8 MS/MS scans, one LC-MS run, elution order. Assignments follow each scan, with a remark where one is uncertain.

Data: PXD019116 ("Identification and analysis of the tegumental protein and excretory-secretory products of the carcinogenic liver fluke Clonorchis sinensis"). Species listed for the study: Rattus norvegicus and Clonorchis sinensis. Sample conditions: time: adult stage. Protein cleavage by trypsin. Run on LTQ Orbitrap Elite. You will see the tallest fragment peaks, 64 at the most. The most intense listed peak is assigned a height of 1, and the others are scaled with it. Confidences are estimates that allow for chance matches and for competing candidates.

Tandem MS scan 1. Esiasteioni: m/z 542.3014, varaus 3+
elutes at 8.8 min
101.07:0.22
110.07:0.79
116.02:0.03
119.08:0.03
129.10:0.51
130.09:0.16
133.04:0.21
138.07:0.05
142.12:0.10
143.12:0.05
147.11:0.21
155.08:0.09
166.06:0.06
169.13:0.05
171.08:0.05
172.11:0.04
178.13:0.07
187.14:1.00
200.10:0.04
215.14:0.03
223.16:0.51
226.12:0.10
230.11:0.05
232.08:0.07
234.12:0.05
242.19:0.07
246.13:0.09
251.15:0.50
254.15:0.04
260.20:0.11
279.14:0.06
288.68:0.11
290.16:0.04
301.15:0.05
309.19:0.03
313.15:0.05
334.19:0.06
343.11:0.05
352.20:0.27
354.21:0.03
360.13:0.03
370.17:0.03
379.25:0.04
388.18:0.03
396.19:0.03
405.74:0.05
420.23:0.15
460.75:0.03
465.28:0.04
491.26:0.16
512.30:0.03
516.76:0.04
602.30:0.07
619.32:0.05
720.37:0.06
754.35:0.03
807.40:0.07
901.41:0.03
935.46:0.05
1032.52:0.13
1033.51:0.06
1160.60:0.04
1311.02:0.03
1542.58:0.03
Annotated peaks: 147.11 (y1), 260.20 (y2), 420.23 (y3), 491.26 (y4), 619.32 (y5), 720.37 (y6), 807.40 (y7), 935.46 (y9), 1032.52 (y10), 516.76 (y10 2+), 1160.60 (y11), 215.14 (b2), 352.20 (b3), 465.28 (b4), 129.10 (y1-H2O), 130.09 (y1-NH3), 242.19 (y2-H2O), 602.30 (y5-NH3), 334.19 (b3-H2O), 187.14 (a2), 155.08 (int. PG), 172.11 (int. QA-CO), 200.10 (int. QA), 223.16 (int. IH-CO), 226.12 (int. PGA), 230.11 (int. TQ), 232.08 (int. AC[Carbamidomethyl]), 251.15 (int. IH), 301.15 (int. TQA), 313.15 (int. PGAS), 354.21 (int. KPGA), 360.13 (int. QAC[Carbamidomethyl]), 379.25 (int. HLK), 388.18 (int. ASTQ), 101.07 (imm. Q), 110.07 (imm. H), 133.04 (imm. C(cam))
Assignment: TIHLKPGASTQAC[Carbamidomethyl]LK
Certainty: 0.99

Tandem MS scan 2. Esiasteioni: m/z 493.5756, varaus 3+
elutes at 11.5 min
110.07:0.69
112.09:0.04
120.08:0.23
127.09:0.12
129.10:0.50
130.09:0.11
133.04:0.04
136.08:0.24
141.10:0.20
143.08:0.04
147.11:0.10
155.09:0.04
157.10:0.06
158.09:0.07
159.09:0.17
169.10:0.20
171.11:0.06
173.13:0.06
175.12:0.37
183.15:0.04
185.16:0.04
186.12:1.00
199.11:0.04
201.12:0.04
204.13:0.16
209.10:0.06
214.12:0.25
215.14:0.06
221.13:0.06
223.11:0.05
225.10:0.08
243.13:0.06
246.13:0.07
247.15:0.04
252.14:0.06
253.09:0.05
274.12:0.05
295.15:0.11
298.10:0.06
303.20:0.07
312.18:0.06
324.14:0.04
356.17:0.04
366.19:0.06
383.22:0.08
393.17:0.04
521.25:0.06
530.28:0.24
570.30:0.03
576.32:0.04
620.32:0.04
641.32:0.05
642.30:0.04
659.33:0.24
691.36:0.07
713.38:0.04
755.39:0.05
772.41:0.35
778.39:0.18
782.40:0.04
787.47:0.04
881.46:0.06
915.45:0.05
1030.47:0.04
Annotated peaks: 175.12 (y1), 521.25 (y4), 620.32 (y5), 691.36 (y6), 778.39 (y7), 915.45 (y8), 1030.47 (y9), 201.12 (b2), 158.09 (y1-NH3), 173.13 (a2), 110.07 (imm. H), 112.09 (imm. R-NH3), 120.08 (imm. F)
Assignment: LSTFDHSAVNMTR
Certainty: 0.95

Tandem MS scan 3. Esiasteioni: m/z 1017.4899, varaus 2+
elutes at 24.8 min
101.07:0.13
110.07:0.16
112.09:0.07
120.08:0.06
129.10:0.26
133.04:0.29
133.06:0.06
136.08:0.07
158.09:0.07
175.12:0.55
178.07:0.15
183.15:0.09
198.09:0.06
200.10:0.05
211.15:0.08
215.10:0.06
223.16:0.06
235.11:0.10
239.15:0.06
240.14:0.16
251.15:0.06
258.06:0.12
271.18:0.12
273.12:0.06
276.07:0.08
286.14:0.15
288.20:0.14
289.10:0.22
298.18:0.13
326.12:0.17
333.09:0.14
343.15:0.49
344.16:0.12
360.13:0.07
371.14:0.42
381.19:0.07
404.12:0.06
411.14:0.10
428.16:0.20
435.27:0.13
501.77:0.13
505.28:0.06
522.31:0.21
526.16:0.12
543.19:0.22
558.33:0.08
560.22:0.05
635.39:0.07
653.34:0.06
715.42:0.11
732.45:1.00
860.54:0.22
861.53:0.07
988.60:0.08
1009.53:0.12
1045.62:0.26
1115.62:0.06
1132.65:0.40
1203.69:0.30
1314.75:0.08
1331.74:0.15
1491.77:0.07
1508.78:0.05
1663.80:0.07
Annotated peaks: 175.12 (y1), 288.20 (y2), 435.27 (y3), 522.31 (y4), 635.39 (y5), 732.45 (y6), 860.54 (y7), 988.60 (y8), 1045.62 (y9), 1132.65 (y10), 1203.69 (y11), 1331.74 (y12), 1491.77 (y13), 258.06 (b2), 371.14 (b3), 428.16 (b4), 543.19 (b5), 158.09 (y1-NH3), 271.18 (y2-NH3), 505.28 (y4-NH3), 715.42 (y6-NH3), 1115.62 (y10-NH3), 411.14 (b4-NH3), 526.16 (b5-NH3), 133.04 (a1), 343.15 (a3), 183.15 (int. PI-CO), 200.10 (int. QA), 211.15 (int. PI), 273.12 (int. SGQ), 276.07 (int. DC[Carbamidomethyl]), 286.14 (int. IGD), 289.10 (int. C[Carbamidomethyl]Q), 298.18 (int. PIS), 333.09 (int. GDC[Carbamidomethyl]), 344.16 (int. QASG), 360.13 (int. C[Carbamidomethyl]QA), 404.12 (int. DC[Carbamidomethyl]Q), 101.07 (imm. Q), 112.09 (imm. R-NH3), 120.08 (imm. F)
Assignment: C[Carbamidomethyl]N[Ammonia-loss]IGDC[Carbamidomethyl]QASGQKPISFIR
Certainty: 0.75

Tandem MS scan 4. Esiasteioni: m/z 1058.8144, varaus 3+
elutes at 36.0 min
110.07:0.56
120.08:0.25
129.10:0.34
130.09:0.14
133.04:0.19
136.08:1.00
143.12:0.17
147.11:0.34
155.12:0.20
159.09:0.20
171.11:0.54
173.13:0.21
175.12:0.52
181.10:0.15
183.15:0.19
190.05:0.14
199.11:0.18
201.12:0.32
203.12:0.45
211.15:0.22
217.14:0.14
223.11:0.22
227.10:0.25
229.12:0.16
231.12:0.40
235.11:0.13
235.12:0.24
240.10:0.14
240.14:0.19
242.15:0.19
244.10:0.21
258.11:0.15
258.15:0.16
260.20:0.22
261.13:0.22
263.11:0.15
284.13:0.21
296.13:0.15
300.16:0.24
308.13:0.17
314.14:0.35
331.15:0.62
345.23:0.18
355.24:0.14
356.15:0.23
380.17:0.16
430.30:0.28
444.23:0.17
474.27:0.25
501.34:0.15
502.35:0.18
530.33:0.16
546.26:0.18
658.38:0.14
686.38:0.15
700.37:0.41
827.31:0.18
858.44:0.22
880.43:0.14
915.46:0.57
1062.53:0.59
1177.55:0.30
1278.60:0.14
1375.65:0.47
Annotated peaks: 175.12 (y1), 345.23 (y3), 474.27 (y4), 700.37 (y6), 858.44 (y8), 915.46 (y9), 1062.53 (y10), 1177.55 (y11), 1278.60 (y12), 1375.65 (y13), 201.12 (b2), 229.12 (y4-NH3 2+), 173.13 (a2), 296.13 (int. DPT-H2O), 300.16 (int. EVA), 308.13 (int. SYG), 314.14 (int. DPT), 356.15 (int. PEE), 827.31 (int. PYYQC[Carbamidomethyl]D), 110.07 (imm. H), 120.08 (imm. F), 133.04 (imm. C(cam)), 136.08 (imm. Y), 159.09 (imm. W)
Assignment: ISYGIDWHPYYQC[Carbamidomethyl]DPTDFGGTPEEVAR via the M+1 peak
Certainty: 0.85
Could also be: ISYGIDWHPYYQ[Deamidated]C[Carbamidomethyl]DPTDFGGTPEEVAR [0.05]
A deamidated peptide is hard to tell from a heavier isotope of the unmodified one.

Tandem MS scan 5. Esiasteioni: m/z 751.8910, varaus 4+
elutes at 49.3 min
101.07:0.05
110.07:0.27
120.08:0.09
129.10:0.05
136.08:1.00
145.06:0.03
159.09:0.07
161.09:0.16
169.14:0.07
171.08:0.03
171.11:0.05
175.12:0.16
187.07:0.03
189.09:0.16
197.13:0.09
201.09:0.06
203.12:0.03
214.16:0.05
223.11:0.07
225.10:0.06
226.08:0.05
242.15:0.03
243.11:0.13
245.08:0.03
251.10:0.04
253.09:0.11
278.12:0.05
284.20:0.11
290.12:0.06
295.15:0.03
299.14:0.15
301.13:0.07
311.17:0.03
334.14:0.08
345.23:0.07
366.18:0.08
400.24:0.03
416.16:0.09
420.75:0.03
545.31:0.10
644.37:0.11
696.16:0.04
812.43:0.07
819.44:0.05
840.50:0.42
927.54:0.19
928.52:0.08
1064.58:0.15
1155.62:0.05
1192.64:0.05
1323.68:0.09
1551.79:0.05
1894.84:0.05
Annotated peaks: 175.12 (y1), 345.23 (y3), 545.31 (y5), 644.37 (y6), 840.50 (y8), 420.75 (y8 2+), 927.54 (y9), 1064.58 (y10), 1192.64 (y11), 1323.68 (y12), 1551.79 (y14), 189.09 (b2), 171.08 (b2-H2O), 334.14 (b3-H2O), 161.09 (a2), 169.14 (int. PV-CO), 171.11 (int. LG), 197.13 (int. PV), 201.09 (int. AE), 214.16 (int. QL-CO), 223.11 (int. SY-CO), 225.10 (int. HS), 242.15 (int. QL), 243.11 (int. NQ), 251.10 (int. SY), 253.09 (int. HD), 278.12 (int. YN), 284.20 (int. LGL), 301.13 (int. YH), 366.18 (int. HDI), 416.16 (int. YHD), 101.07 (imm. Q), 110.07 (imm. H), 136.08 (imm. Y)
Assignment: TSYYNQLGLLYHDIMQHSPVVAEAVR
Certainty: 0.90

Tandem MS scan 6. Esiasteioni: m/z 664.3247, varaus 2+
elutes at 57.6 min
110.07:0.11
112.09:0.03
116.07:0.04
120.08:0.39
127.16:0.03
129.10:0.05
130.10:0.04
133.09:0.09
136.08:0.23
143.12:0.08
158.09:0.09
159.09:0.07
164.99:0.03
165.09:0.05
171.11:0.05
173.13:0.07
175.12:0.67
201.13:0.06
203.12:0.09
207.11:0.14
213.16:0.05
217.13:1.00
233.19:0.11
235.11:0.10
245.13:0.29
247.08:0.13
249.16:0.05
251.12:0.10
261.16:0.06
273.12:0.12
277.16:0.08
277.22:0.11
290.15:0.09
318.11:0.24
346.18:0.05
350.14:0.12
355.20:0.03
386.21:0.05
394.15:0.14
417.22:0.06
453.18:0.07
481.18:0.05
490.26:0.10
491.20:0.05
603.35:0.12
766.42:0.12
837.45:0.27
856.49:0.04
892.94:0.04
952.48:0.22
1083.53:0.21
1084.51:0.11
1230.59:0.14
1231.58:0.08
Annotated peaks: 175.12 (y1), 290.15 (y2), 490.26 (y4), 603.35 (y5), 766.42 (y6), 837.45 (y7), 952.48 (y8), 1083.53 (y9), 1230.59 (y10), 245.13 (b2), 491.20 (b4), 158.09 (y1-NH3), 273.12 (y2-NH3), 386.21 (y3-NH3), 217.13 (a2), 173.13 (int. LS-CO), 201.13 (int. LS), 207.11 (int. AY-CO), 235.11 (int. AY), 247.08 (int. MD), 249.16 (int. YL-CO), 277.16 (int. YL), 318.11 (int. MDA), 350.14 (int. DAY), 394.15 (int. FMD), 481.18 (int. MDAY), 112.09 (imm. R-NH3), 120.08 (imm. F), 136.08 (imm. Y)
Assignment: PFMDAYLSIDR
Certainty: 0.99

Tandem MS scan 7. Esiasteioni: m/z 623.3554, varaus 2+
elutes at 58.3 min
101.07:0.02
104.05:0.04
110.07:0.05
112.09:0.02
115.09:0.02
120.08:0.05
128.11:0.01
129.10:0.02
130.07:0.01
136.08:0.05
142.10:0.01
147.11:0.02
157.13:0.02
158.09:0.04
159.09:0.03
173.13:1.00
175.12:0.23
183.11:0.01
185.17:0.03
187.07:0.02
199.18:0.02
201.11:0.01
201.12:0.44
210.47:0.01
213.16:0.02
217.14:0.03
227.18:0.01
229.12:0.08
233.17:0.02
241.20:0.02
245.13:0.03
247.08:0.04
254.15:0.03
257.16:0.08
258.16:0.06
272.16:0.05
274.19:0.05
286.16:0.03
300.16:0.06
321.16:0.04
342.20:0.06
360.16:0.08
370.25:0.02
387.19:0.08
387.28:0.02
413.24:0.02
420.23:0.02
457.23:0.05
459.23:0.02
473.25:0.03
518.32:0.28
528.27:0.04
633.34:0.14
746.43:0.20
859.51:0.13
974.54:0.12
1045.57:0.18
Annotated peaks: 175.12 (y1), 274.19 (y2), 387.28 (y3), 518.32 (y4), 633.34 (y5), 746.43 (y6), 859.51 (y7), 974.54 (y8), 1045.57 (y9), 201.12 (b2), 272.16 (b3), 387.19 (b4), 158.09 (y1-NH3), 257.16 (y2-NH3), 370.25 (y3-NH3), 183.11 (b2-H2O), 254.15 (b3-H2O), 173.13 (a2), 185.17 (int. IV-CO), 187.07 (int. AD), 199.18 (int. IL-CO), 213.16 (int. IV), 217.14 (int. MI-CO), 227.18 (int. IL), 229.12 (int. DI), 245.13 (int. MI), 247.08 (int. DM), 300.16 (int. LAD), 342.20 (int. DIL), 360.16 (int. LDM), 413.24 (int. LADI), 457.23 (int. DILD), 459.23 (int. DMIV), 473.25 (int. ILDM), 104.05 (imm. M), 112.09 (imm. R-NH3)
Assignment: SLADILDMIVR
Certainty: 0.99

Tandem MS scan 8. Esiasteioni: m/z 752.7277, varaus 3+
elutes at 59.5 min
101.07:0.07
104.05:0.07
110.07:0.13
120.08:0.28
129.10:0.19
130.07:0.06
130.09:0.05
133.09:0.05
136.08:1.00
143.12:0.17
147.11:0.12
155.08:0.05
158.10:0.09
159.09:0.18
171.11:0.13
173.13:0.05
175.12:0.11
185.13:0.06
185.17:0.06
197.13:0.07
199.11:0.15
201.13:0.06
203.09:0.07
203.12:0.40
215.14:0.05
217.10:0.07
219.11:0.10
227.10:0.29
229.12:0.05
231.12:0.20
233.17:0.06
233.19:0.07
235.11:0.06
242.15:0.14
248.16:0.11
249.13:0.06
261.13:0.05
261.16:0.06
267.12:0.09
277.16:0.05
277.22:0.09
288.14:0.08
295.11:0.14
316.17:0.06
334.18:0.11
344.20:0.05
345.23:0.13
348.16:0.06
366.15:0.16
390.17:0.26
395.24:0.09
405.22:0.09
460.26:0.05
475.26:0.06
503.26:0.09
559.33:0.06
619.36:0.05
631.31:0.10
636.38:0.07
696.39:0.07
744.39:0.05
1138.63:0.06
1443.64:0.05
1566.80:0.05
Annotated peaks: 147.11 (y1), 248.16 (y2), 395.24 (y3), 636.38 (y5), 1138.63 (y9), 171.11 (b2), 334.18 (b3), 129.10 (y1-H2O), 130.09 (y1-NH3), 619.36 (y5-NH3), 316.17 (b3-H2O), 143.12 (a2), 366.15 (int. YMA), 390.17 (int. YPE), 405.22 (int. YIQ), 503.26 (int. PEYI), 631.31 (int. PEYIQ), 101.07 (imm. Q), 104.05 (imm. M), 120.08 (imm. F), 136.08 (imm. Y)
Assignment: AVYMALFSAYPEYIQLFTK via the M+1 peak
Certainty: 0.90